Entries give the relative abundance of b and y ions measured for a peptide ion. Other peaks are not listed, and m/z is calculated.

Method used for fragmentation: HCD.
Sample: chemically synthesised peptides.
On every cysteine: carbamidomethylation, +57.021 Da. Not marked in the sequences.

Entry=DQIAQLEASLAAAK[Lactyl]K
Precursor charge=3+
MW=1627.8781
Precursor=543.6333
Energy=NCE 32
M/Z | Int. [%] | annotation
--- | --- | ---
147.113 | 17 | y1+
209.637 | 1 | y3++
244.093 | 71 | b2+
280.674 | 4 | y5++
337.216 | 7 | y6++
347.229 | 34 | y2+
357.177 | 20 | b3+
380.732 | 1 | y7++
418.266 | 32 | y3+
428.214 | 19 | b4+
489.303 | 54 | y4+
556.273 | 13 | b5+
560.340 | 100 | y5+
669.357 | 29 | b6+
673.424 | 15 | y6+
760.456 | 30 | y7+
798.399 | 6 | b7+
831.493 | 15 | y8+
869.436 | 3 | b8+
956.468 | 10 | b9+
960.536 | 8 | y9+
1073.620 | 7 | y10+
1140.589 | 1 | b11+
1272.716 | 1 | y12+
//

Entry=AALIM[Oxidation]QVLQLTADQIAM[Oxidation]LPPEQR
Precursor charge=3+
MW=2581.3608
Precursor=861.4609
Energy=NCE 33
M/Z | Int. [%] | annotation
--- | --- | ---
143.081 | 2 | b2+
175.119 | 8 | y1+
256.166 | 12 | b3+
303.178 | 13 | y2+
313.666 | 12 | y5++
369.250 | 4 | b4+
432.220 | 2 | y3+
516.285 | 5 | b5+
529.273 | 16 | y4+
626.326 | 100 | y5+
644.344 | 4 | b6+
657.330 | 2 | y11++
739.410 | 15 | y6+
743.412 | 17 | b7+
856.496 | 9 | b8+
886.445 | 13 | y7+
957.482 | 24 | y8+
984.555 | 9 | b9+
1070.566 | 4 | y9+
1097.639 | 8 | b10+
1313.652 | 3 | y11+
1485.737 | 2 | y13+
//

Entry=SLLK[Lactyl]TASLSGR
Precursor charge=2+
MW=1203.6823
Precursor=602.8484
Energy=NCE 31
M/Z | Int. [%] | annotation
--- | --- | ---
175.119 | 28 | y1+
201.123 | 59 | b2+
314.207 | 38 | b3+
319.172 | 13 | y3+
387.224 | 5 | b7++
432.257 | 10 | y4+
446.248 | 18 | y8++
502.790 | 21 | y9++
514.324 | 6 | b4+
519.289 | 18 | y5+
590.326 | 58 | y6+
691.373 | 100 | y7+
773.440 | 2 | b7+
886.524 | 2 | b8+
891.489 | 48 | y8+
1004.573 | 36 | y9+
//

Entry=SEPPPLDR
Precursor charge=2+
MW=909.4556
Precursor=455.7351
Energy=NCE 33
M/Z | Int. [%] | annotation
--- | --- | ---
175.119 | 33 | y1+
217.082 | 18 | b2+
250.645 | 12 | y4++
290.146 | 3 | y2+
299.171 | 100 | y5++
314.135 | 1 | b3+
347.698 | 69 | y6++
403.230 | 4 | y3+
500.283 | 70 | y4+
597.336 | 68 | y5+
694.388 | 63 | y6+
//

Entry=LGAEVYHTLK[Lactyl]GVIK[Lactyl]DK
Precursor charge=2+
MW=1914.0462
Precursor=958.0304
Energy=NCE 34
M/Z | Int. [%] | annotation
--- | --- | ---
147.113 | 27 | y1+
171.113 | 22 | b2+
242.150 | 29 | b3+
262.140 | 42 | y2+
371.193 | 37 | b4+
462.256 | 100 | y3+
470.261 | 12 | b5+
575.340 | 38 | y4+
621.330 | 7 | b11++
641.872 | 12 | y10++
674.408 | 10 | y5+
723.404 | 10 | y11++
731.430 | 45 | y6+
770.383 | 25 | b7+
837.459 | 7 | y13++
871.431 | 29 | b8+
901.488 | 6 | y15++
931.546 | 39 | y7+
984.515 | 22 | b9+
1044.630 | 22 | y8+
1145.678 | 53 | y9+
1184.631 | 40 | b10+
1241.652 | 35 | b11+
1282.737 | 58 | y10+
1340.721 | 51 | b12+
1445.800 | 43 | y11+
1453.805 | 26 | b13+
1768.948 | 7 | b15+
//

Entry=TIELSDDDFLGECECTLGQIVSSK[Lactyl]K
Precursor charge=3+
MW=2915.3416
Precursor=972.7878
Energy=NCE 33
M/Z | Int. [%] | annotation
--- | --- | ---
147.113 | 19 | y1+
215.139 | 52 | b2+
344.182 | 32 | b3+
347.229 | 40 | y2+
434.261 | 38 | y3+
457.266 | 12 | b4+
521.293 | 100 | y4+
620.361 | 60 | y5+
659.325 | 7 | b6+
733.445 | 37 | y6+
889.379 | 12 | b8+
918.525 | 92 | y8+
1031.609 | 21 | y9+
1036.447 | 12 | b9+
1132.657 | 20 | y10+
//

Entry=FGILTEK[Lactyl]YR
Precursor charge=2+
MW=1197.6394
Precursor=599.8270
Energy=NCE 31
M/Z | Int. [%] | annotation
--- | --- | ---
175.119 | 30 | y1+
205.097 | 37 | b2+
318.181 | 48 | b3+
334.174 | 1 | y4++
338.182 | 5 | y2+
431.265 | 4 | b4+
441.240 | 1 | y6++
497.782 | 1 | y7++
532.313 | 1 | b5+
538.298 | 17 | y3+
661.356 | 1 | b6+
667.341 | 27 | y4+
768.389 | 100 | y5+
881.473 | 88 | y6+
994.557 | 9 | y7+
1051.578 | 15 | y8+
//

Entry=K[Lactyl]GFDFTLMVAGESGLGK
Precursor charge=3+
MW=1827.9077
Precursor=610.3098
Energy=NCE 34
M/Z | Int. [%] | annotation
--- | --- | ---
147.113 | 10 | y1+
204.134 | 22 | y2+
258.145 | 6 | b2+
317.218 | 7 | y3+
374.240 | 14 | y4+
405.213 | 7 | b3+
461.272 | 6 | y5+
581.810 | 100 | y12++
590.314 | 46 | y6+
817.441 | 20 | y9+
1162.614 | 24 | y12+
//

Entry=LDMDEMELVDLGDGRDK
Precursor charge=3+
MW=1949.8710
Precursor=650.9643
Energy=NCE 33
M/Z | Int. [%] | annotation
--- | --- | ---
147.113 | 35 | y1+
229.118 | 62 | b2+
475.262 | 51 | y4+
590.289 | 11 | y5+
647.311 | 55 | y6+
674.332 | 13 | y12++
738.854 | 11 | y13++
760.395 | 75 | y7+
796.367 | 26 | y14++
861.887 | 21 | y15++
875.422 | 100 | y8+
919.401 | 22 | y16++
974.490 | 65 | y9+
1087.574 | 42 | y10+
1216.617 | 34 | y11+
1347.657 | 13 | y12+
//

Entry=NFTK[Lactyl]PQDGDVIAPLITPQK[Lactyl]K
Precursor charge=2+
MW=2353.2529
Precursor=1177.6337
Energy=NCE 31
M/Z | Int. [%] | annotation
--- | --- | ---
147.113 | 9 | y1+
262.119 | 60 | b2+
347.229 | 18 | y2+
363.166 | 22 | b3+
475.287 | 9 | y3+
563.282 | 14 | b4+
572.340 | 100 | y4+
660.335 | 2 | b5+
673.388 | 58 | y5+
786.472 | 7 | y6+
788.394 | 1 | b6+
896.496 | 43 | y16++
899.556 | 2 | y7+
903.421 | 3 | b7+
940.494 | 2 | b17++
996.554 | 17 | y17++
996.609 | 73 | y8+
1004.523 | 1 | b18++
1047.078 | 2 | y18++
1067.646 | 43 | y9+
1075.469 | 2 | b9+
1104.581 | 3 | b19++
1120.612 | 4 | y19++
1174.537 | 5 | b10+
1180.730 | 18 | y10+
1279.798 | 10 | y11+
1287.622 | 4 | b11+
1358.659 | 3 | b12+
1451.847 | 14 | y13+
1566.874 | 6 | y14+
1568.796 | 1 | b14+
1681.880 | 2 | b15+
1782.927 | 1 | b16+
1791.985 | 40 | y16+
1992.101 | 3 | y17+
//

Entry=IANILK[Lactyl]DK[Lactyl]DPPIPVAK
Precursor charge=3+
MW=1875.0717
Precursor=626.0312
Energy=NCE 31
M/Z | Int. [%] | annotation
--- | --- | ---
147.113 | 19 | y1+
159.113 | 1 | y3++
185.128 | 25 | b2+
207.639 | 1 | y4++
218.150 | 11 | y2+
299.171 | 50 | b3+
312.708 | 4 | y6++
317.218 | 1 | y3+
361.234 | 51 | y7++
412.255 | 26 | b4+
414.271 | 73 | y4+
418.747 | 2 | y8++
518.805 | 1 | y9++
525.340 | 11 | b5+
527.355 | 4 | y5+
578.316 | 3 | b9++
624.408 | 36 | y6+
676.377 | 1 | y11++
721.461 | 100 | y7+
725.456 | 8 | b6+
836.488 | 12 | y8+
840.483 | 4 | b7+
865.490 | 1 | b15++
1036.604 | 2 | y9+
1040.599 | 2 | b8+
1151.631 | 1 | y10+
1155.626 | 3 | b9+
1252.678 | 1 | b10+
1351.747 | 1 | y11+
//

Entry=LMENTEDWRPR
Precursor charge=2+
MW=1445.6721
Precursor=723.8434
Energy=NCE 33
M/Z | Int. [%] | annotation
--- | --- | ---
175.119 | 23 | y1+
245.132 | 25 | b2+
272.172 | 42 | y2+
365.193 | 7 | y5++
374.174 | 9 | b3+
480.238 | 5 | y7++
488.217 | 5 | b4+
537.260 | 25 | y8++
589.265 | 3 | b5+
601.781 | 13 | y9++
614.352 | 100 | y4+
667.301 | 18 | y10++
729.379 | 11 | y5+
833.335 | 12 | b7+
858.422 | 6 | y6+
959.469 | 5 | y7+
1073.512 | 11 | y8+
1175.515 | 16 | b9+
1202.555 | 8 | y9+
1272.568 | 3 | b10+
//

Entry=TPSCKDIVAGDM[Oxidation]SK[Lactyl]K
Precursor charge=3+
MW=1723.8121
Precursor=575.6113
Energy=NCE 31
M/Z | Int. [%] | annotation
--- | --- | ---
147.113 | 18 | y1+
286.140 | 1 | b3+
347.229 | 5 | y2+
377.176 | 7 | y6++
412.695 | 8 | y7++
434.261 | 8 | y3+
462.229 | 21 | y8++
581.296 | 11 | y4+
689.292 | 1 | b6+
696.323 | 10 | y5+
753.345 | 66 | y6+
824.382 | 100 | y7+
923.450 | 56 | y8+
//